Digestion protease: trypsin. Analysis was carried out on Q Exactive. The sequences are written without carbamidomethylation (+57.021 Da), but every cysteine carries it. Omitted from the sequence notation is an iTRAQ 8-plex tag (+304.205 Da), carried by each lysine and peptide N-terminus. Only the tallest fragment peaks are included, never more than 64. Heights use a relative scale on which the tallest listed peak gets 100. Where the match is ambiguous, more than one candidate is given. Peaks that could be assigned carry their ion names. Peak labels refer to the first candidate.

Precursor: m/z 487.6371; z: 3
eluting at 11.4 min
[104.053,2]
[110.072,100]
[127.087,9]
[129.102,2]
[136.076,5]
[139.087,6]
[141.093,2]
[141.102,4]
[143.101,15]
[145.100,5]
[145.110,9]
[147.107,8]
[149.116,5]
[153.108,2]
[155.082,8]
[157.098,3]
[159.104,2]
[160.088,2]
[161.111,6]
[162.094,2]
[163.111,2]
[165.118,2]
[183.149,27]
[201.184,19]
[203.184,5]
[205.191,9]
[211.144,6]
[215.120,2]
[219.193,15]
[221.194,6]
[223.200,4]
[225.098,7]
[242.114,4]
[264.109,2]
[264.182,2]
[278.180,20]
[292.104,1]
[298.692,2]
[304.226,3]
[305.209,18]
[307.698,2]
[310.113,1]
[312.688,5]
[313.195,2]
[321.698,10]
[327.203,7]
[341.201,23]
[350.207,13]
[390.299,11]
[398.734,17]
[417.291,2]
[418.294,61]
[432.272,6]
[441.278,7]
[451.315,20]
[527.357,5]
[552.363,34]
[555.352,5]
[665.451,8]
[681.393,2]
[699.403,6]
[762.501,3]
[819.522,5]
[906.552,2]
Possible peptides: not identified